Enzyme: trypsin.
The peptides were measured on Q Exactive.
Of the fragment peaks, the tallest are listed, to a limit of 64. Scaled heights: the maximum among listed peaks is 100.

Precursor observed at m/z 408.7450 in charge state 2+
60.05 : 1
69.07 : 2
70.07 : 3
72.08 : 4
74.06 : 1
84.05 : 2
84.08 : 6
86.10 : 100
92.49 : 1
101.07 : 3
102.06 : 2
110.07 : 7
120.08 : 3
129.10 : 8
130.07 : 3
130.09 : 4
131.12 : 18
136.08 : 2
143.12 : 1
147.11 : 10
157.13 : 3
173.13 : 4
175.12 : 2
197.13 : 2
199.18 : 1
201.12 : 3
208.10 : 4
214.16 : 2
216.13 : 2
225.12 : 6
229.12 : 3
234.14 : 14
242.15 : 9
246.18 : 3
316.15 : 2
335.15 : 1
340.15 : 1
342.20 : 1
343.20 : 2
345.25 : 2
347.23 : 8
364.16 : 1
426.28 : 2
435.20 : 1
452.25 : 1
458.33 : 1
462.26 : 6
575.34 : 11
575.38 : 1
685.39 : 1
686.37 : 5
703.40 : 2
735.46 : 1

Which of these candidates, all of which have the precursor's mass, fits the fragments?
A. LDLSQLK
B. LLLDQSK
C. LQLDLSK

Selected: C, LQLDLSK.

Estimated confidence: 99%
Labelled peaks: 147.11 y(1), 234.14 y(2), 347.23 y(3), 462.26 y(4), 575.34 y(5), 703.40 y(6), 242.15 b(2), 129.10 y(1)-H2O, 130.09 y(1)-NH3, 216.13 y(2)-H2O, 685.39 y(6)-H2O, 686.37 y(6)-NH3, 343.20 y(6)-H2O(2+), 225.12 b(2)-NH3, 452.25 b(4)-H2O, 214.16 a(2), 173.13 LS-CO internal, 201.12 LS internal, 229.12 LD internal, 316.15 DLS internal, 342.20 LDL internal, 60.05 imm. S, 84.05 imm. Q-NH3, 84.08 imm. K-NH3, 86.10 imm. L/I, 101.07 imm. Q